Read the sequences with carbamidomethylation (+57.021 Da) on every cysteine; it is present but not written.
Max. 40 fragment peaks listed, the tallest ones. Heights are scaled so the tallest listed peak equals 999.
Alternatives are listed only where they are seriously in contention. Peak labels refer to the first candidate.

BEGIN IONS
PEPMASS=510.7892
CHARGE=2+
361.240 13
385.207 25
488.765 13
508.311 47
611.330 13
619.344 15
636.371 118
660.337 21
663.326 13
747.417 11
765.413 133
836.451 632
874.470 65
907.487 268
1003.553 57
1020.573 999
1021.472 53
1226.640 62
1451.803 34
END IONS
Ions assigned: 361.240: y2, 508.311: y3, 636.371: y4, 765.413: y5, 836.451: y6, 907.487: y7, 385.207: b4, 660.337: b6, 874.470: b7, 619.344: y4-NH3, 1020.573: precursor
Putative peptide: LAAEQFK(hib)K (fairly confident)
Calculated monoisotopic mass: 1019.5651 Da
Precursor mass error: -1.3 ppm
Share of listed intensity explained: 90%
Bond coverage: 7 of 7
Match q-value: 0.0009
Source protein: A-kinase anchor protein 8 (Akap8, Q9DBR0)
Residues: 507-514

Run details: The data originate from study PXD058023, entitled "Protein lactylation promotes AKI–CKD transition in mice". Sample origin: Mus musculus. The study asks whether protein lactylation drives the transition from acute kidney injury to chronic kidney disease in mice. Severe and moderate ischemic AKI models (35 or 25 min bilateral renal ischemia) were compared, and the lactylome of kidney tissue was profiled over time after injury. The sample: material: kidney. Proteins were proteolysed with trypsin. The instrument was timsTOF Pro. The software merged each recognised isotope cluster into one peak at charge 1.